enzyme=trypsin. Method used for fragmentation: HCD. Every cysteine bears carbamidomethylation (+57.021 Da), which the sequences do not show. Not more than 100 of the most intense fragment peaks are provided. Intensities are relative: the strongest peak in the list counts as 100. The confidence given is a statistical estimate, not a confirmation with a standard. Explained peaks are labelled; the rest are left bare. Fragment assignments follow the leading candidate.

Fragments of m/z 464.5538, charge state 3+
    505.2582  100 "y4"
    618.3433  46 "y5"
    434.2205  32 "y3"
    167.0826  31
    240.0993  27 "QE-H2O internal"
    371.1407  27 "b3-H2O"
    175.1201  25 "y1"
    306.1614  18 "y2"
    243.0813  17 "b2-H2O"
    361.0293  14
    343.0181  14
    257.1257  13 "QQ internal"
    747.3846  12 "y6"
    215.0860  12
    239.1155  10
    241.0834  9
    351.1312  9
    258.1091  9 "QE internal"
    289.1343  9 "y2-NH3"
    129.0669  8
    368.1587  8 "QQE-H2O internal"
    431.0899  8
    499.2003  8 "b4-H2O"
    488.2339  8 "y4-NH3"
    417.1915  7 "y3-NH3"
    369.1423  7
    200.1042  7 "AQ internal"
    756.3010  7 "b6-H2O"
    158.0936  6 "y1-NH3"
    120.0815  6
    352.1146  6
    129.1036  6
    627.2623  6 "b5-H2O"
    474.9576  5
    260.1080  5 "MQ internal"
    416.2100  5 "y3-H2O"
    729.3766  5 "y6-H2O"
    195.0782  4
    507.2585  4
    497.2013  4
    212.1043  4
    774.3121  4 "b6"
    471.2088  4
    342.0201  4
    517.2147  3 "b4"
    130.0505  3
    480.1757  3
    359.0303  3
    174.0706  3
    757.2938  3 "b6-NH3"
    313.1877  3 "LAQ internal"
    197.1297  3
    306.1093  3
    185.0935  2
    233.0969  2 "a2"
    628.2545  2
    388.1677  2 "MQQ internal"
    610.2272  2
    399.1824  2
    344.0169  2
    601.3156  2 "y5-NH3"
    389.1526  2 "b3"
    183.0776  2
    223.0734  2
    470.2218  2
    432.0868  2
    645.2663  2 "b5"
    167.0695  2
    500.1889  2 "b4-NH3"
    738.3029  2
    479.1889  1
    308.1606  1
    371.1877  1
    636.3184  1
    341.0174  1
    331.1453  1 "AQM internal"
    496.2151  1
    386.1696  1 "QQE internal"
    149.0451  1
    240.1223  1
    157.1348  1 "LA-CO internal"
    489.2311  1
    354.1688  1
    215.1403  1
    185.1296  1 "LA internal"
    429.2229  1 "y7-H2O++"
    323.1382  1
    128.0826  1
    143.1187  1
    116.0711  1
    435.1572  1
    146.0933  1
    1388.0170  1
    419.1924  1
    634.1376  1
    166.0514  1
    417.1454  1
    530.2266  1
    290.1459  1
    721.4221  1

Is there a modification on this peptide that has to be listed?
No reportable modification.

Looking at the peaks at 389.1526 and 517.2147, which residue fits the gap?
The residue mass of glutamine (Q) is 128.0586, which matches the gap of 128.0621.

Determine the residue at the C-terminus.
Arginine [R].

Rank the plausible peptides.
1. EMQQQELAQMR [probable]

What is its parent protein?
Transcription initiation factor TFIID subunit 4 (TAF4, O00268), residues 990 to 1000.

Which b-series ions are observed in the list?
b3, b4, b5 and b6.

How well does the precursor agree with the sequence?
The calculated m/z comes out at 464.5517, for an error of +4.5 ppm.